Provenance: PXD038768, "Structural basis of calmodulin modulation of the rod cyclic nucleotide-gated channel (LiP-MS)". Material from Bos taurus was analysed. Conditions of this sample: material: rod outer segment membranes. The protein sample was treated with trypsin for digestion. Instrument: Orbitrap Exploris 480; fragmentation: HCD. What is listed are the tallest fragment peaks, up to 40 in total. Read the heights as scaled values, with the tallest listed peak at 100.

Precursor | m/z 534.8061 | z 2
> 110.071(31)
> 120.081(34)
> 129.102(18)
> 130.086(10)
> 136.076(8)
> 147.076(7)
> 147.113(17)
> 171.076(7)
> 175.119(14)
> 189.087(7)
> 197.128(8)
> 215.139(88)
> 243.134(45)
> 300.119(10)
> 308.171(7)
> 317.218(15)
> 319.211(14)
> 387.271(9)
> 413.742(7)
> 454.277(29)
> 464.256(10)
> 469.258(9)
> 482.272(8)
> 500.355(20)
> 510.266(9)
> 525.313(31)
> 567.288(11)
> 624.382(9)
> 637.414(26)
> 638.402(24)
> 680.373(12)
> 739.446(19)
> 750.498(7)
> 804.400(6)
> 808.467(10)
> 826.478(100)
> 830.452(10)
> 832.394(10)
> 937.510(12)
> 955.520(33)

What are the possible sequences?
LESTLAHGLK
ID confidence: confident

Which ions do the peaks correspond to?
147.113 [y1], 317.218 [y3], 454.277 [y4], 525.313 [y5], 638.402 [y6], 739.446 [y7], 826.478 [y8], 413.742 [y8++], 955.520 [y9], 243.134 [b2], 129.102 [y1-H2O], 130.086 [y1-NH3], 808.467 [y8-H2O], 937.510 [y9-H2O], 469.258 [y9-H2O++], 215.139 [a2], 171.076 [internal-ST-H2O], 189.087 [internal-ST], 308.171 [internal-HGL], 110.071 [imm(H)]

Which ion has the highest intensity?
m/z 826.478, ion y8, the last 8 residues (STLAHGLK), charge 1+.

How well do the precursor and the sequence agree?
Theory gives m/z 534.8060; the error is then +0.1 ppm.

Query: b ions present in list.
b2.

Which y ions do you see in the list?
y1, y3, y4, y5, y6, y7, y8 and y9.